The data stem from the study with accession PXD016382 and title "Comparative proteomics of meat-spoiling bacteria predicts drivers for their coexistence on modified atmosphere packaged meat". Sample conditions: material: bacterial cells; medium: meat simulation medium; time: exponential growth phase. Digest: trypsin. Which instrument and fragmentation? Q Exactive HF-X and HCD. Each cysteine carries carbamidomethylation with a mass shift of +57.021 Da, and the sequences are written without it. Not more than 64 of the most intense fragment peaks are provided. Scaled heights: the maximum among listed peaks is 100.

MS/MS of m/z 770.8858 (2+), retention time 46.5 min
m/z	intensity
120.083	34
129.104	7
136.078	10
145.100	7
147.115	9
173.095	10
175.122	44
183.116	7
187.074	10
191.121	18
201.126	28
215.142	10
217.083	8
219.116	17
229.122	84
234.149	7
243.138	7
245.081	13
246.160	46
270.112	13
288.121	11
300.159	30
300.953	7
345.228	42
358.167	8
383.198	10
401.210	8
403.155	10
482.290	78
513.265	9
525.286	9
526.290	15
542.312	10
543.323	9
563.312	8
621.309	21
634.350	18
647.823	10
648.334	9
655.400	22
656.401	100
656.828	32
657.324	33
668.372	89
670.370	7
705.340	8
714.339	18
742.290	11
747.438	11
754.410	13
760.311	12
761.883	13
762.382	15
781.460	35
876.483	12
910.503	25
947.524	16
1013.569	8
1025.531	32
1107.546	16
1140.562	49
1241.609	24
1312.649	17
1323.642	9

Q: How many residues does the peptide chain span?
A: Residues: 13.

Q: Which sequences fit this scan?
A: LDATDDEIWHVAR (confidence 99%)

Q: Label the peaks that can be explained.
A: internal-AT-CO = 145.100, internal-AT = 173.095, y1+ = 175.122, internal-DA = 187.074, a2+ = 201.126, internal-EI-CO = 215.142, b2+ = 229.122, internal-EI = 243.138, internal-DE = 245.081, y2+ = 246.160, internal-DAT-H2O = 270.112, internal-DAT = 288.121, b3+ = 300.159, y3+ = 345.228, internal-DEI = 358.167, b4-H2O+ = 383.198, b4+ = 401.210, internal-DATD = 403.155, y4+ = 482.290, y8++ = 513.265, y10++ = 621.309, y11-H2O++ = 647.823, y11++ = 656.828, y11++ isotope = 657.324, y5+ = 668.372, y12-H2O++ = 705.340, y12++ = 714.339, b7+ = 760.311, precursor-H2O++ = 761.883, precursor-H2O++ isotope = 762.382, y6+ = 781.460, y7+ = 910.503, y8+ = 1025.531, y9+ = 1140.562, y10+ = 1241.609, y11+ = 1312.649

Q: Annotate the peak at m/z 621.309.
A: m/z 621.309 is identified as y10++, representing the last 10 residues (TDDEIWHVAR), charge 2+.

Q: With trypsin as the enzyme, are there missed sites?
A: Missed sites: 0.

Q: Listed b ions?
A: b2, b3, b4 and b7.

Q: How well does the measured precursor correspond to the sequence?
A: A theoretical m/z of 770.8732 puts the error at +16.4 ppm.